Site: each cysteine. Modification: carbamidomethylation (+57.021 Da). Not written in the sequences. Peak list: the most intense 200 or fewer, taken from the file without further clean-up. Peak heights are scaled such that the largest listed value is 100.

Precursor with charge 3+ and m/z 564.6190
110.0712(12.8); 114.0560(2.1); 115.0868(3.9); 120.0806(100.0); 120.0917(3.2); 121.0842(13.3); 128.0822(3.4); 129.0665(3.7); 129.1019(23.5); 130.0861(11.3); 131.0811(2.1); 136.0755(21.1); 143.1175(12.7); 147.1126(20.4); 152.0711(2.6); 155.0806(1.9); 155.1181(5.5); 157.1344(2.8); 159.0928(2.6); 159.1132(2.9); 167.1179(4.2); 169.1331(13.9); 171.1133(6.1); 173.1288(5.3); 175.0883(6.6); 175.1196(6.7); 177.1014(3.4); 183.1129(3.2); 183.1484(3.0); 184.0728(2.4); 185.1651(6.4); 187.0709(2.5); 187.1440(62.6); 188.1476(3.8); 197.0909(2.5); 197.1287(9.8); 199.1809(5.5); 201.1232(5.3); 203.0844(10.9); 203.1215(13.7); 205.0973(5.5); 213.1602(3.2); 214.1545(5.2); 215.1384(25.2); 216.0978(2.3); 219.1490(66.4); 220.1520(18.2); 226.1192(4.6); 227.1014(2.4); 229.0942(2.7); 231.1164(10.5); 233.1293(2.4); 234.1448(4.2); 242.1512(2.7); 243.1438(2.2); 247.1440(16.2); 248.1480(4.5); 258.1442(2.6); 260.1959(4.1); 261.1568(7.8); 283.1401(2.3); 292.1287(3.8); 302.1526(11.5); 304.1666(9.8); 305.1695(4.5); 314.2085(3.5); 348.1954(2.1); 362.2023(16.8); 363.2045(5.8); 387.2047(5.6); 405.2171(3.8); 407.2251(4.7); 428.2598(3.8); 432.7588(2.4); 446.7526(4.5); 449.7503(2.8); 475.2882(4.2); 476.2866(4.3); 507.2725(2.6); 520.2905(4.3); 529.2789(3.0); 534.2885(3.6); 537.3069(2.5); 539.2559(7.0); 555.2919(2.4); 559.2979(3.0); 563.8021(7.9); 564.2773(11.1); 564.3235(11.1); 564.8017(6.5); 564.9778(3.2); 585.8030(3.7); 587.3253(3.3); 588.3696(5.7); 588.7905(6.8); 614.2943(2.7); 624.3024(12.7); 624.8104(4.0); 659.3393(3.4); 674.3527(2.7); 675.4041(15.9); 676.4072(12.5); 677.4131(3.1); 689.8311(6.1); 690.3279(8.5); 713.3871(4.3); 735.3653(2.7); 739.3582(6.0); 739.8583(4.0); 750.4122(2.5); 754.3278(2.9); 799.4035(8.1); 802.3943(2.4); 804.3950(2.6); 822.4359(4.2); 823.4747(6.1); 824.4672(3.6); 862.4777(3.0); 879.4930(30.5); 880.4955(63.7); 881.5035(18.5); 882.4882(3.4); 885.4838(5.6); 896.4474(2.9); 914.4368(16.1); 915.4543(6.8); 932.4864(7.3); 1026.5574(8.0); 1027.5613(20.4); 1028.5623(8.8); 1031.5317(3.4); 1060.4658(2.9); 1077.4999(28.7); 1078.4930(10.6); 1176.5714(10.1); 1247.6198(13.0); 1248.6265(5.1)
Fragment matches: y1 +K (147.1126), y2 +S (234.1448), y4 +RF (537.3069), y6 +FD (799.4035), y7 +D (914.4368), y8 +Y (1077.4999), y8(2+) (539.2559), y9 +V (1176.5714), y9(2+) (588.7905), y10 +A (1247.6198), y10(2+) (624.3024), y11(2+) +M (689.8311), y12(2+) +V (739.3582), b2 +TL (215.1384), b3 +V (314.2085), y1-H2O (129.1019), y1-NH3 (130.0861), y3-H2O (363.2045), y4-NH3 (520.2905), y8-NH3 (1060.4658), b2-H2O (197.1287), a2 (187.1440), internal VMA (302.1526), imm(F) (120.0806), imm(Y) (136.0755), imm(F) 13C (121.0842), a2 13C (188.1476), y11(2+) 13C (690.3279), y12(2+) 13C (739.8583), y10 13C (1248.6265)
Possible identities: {"TLVMAVYDFDRFSK": "99%"}
Chemical formula: C78H118N18O22S
Monoisotopic mass: 1690.8389 Da
Error: -2.2 ppm
Explained intensity: 38%
Backbone bonds with an ion: 10 of 13
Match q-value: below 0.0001
Precursor neutral mass: 1690.835 Da
Apparently also in the isolation window: VFGFSLITNK (2+), giving b2 (247.1440), y2 (261.1568), b3 (304.1666), y3 (362.2023), y4 (475.2882), y5 (588.3696), y6 (675.4041), y8 (879.4930), y9 (1026.5574)

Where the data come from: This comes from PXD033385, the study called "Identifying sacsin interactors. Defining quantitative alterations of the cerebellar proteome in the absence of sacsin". Organisms in this study: Homo sapiens and Mus musculus. The sample: strain: C57BL/6; material: cerebellum; genotype: wild type; extract: whole tissue lysate (8 M urea); method: Orbitrap Exploris 480. The digestion used trypsin. The fragments were produced by HCD.